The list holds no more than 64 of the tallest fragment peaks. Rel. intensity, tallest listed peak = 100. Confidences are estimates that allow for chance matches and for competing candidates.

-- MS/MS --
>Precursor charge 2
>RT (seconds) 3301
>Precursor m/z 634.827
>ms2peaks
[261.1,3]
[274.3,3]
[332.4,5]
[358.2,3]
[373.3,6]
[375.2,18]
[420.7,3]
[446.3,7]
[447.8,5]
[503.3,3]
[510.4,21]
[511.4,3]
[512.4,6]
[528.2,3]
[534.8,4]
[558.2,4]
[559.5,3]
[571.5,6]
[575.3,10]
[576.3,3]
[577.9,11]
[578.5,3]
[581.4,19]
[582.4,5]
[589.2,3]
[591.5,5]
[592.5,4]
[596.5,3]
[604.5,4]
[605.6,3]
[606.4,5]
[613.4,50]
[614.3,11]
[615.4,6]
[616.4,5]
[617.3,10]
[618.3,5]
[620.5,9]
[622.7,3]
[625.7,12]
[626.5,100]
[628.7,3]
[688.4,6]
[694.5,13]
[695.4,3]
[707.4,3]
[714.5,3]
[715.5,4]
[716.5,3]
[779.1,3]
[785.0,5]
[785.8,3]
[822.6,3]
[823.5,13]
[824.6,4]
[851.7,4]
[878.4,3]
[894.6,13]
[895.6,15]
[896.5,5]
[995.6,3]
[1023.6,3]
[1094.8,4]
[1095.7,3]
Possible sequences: {"[+43.0058]-AMEAEIAHVVR": "85%"}
Mods: carbamylation on the N-terminus
Formula: C53H89N17O17S
Calculated mass: 1267.6343 Da
Bond coverage: 9 of 10
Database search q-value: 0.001
Source protein: 5-methyltetrahydropteroyltriglutamate--homocysteine methyltransferase (metE, A0A1E7YXM6)
Residues: 489-499
Fragment ions: 274.3 (y2); 373.3 (y3); 375.2 (b3); 446.3 (b4); 447.8 (y8²⁺); 510.4 (y4); 511.4 (y4 13C); 575.3 (b5); 576.3 (b5 13C); 577.9 (y10²⁺); 581.4 (y5); 582.4 (y5 13C); 625.7 (precursor-H2O²⁺); 688.4 (b6); 694.5 (y6); 695.4 (y6 13C); 823.5 (y7); 824.6 (y7 13C); 878.4 (b8-H2O); 894.6 (y8); 995.6 (b9); 1023.6 (y9)

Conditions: The biological material was derived from Acidithiobacillus caldus. Recorded for this sample: strain: DSM 8584; genome: GCF_000175575.2; setting: axenic continuous culture, 38 °C; medium: Mackintosh basal salt medium with 5 mM potassium tetrathionate, pH 2.0. Protein cleavage by trypsin. The instrument in this experiment was LTQ Orbitrap Elite; ions were fragmented by CID. The fragment scans are low resolution (about ±0.5 m/z).